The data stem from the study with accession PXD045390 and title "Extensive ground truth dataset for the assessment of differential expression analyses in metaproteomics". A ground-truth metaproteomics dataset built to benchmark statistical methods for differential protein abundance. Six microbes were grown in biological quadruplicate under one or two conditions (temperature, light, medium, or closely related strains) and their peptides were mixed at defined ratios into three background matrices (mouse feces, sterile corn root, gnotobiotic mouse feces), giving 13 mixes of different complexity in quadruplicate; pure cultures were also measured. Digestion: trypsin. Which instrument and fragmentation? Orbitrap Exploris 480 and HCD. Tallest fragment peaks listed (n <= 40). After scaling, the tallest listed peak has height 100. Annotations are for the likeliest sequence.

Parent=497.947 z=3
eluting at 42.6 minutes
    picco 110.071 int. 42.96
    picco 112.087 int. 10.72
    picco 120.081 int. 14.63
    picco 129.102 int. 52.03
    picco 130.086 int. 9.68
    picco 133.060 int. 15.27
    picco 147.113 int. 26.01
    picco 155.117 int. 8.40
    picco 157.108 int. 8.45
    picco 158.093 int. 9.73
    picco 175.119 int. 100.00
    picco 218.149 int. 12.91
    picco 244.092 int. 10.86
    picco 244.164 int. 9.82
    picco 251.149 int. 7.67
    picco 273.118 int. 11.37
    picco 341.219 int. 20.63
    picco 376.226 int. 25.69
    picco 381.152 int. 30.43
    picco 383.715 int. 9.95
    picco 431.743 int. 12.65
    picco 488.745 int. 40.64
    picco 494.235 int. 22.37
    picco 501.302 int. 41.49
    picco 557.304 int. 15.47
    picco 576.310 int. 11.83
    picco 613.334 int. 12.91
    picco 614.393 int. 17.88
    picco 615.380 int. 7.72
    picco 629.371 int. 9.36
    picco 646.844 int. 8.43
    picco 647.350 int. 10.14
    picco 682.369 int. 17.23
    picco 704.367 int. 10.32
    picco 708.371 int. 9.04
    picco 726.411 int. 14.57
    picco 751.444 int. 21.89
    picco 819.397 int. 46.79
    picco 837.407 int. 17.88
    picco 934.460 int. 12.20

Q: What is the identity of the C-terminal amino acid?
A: Lysine (K).

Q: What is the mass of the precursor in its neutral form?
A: From (m/z − 1.00728) × 3 we get 1490.819 Da.

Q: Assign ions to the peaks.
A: 129.102: y1-H2O, 110.071: H immonium, 147.113: y1, 341.219: y3, 682.369: y14++, 726.411: y7, 613.334: y6, 431.743: b9-NH3++, 576.310: b12++, 273.118: internal SAN, 647.350: y13++ isotope, 383.715: b8++, 244.164: y2, 130.086: y1-NH3, 629.371: b7, 646.844: y13++

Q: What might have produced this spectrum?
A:
1. KATSGLAHLSANPPK	0.99
Probable co-eluting peptide: RESALFDR, charge 2, m/z 497.26; its peaks: 175.119: y1, 557.304: b5, 704.367: b6, 708.371: y6, 819.397: b7, 837.407: y7